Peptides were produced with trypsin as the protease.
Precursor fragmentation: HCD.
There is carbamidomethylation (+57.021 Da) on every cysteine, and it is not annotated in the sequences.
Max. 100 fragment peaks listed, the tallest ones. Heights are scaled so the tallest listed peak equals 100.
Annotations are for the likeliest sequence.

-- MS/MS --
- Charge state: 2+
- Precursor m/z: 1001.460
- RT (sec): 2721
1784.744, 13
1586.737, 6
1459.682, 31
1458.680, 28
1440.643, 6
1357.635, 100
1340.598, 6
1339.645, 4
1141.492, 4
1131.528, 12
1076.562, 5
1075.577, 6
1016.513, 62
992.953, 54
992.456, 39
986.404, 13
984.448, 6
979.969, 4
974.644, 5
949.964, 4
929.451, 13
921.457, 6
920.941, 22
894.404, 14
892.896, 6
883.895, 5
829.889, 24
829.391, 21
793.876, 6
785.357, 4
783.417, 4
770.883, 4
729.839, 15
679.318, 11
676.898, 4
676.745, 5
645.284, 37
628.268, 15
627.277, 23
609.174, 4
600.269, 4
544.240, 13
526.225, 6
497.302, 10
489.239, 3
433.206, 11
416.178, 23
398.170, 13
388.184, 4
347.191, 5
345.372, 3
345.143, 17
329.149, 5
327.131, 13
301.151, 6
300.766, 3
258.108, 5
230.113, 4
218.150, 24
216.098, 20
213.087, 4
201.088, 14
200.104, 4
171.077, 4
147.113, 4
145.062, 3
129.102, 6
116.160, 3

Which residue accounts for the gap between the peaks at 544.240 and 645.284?
Gap 101.044: threonine (T), residue mass 101.048.

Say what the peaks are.
147.113 [y1] | 218.150 [y2] | 347.191 [y3] | 1016.513 [y10] | 1131.528 [y11] | 1357.635 [y13] | 679.318 [y13(2+)] | 1458.680 [y14] | 729.839 [y14(2+)] | 1586.737 [y15] | 793.876 [y15(2+)] | 829.391 [y16(2+)] | 145.062 [b2] | 216.098 [b3] | 345.143 [b4] | 416.178 [b5] | 544.240 [b6] | 645.284 [b7] | 986.404 [b10] | 1440.643 [b14] | 1784.744 [b18] | 892.896 [b18(2+)] | 129.102 [y1-H2O] | 1339.645 [y13-H2O] | 1340.598 [y13-NH3] | 785.357 [y15-NH3(2+)] | 327.131 [b4-H2O] | 398.170 [b5-H2O] | 526.225 [b6-H2O] | 627.277 [b7-H2O] | 628.268 [b7-NH3] | 883.895 [b18-H2O(2+)] | 388.184 [a5] | 992.456 [prec-H2O(2+)] | 992.953 [prec-NH3(2+)] | 200.104 [int(AQ)] | 201.088 [int(AE)] | 230.113 [int(QT)] | 258.108 [int(GAE)] | 301.151 [int(AQT)] | 829.889 [y16(2+) iso1] | 1459.682 [y14 iso1]

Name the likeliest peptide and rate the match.
- SGAEAQTPEDSPNRSGAEAK - 0.99

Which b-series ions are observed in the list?
b2, b3, b4, b5, b6, b7, b10, b14 and b18.

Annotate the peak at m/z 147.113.
You are looking at y1 at m/z 147.113, which corresponds to the last residue (K), charge 1+.

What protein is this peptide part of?
Trans-Golgi network integral membrane protein 2 (TGOLN2, O43493), residues 140 to 159.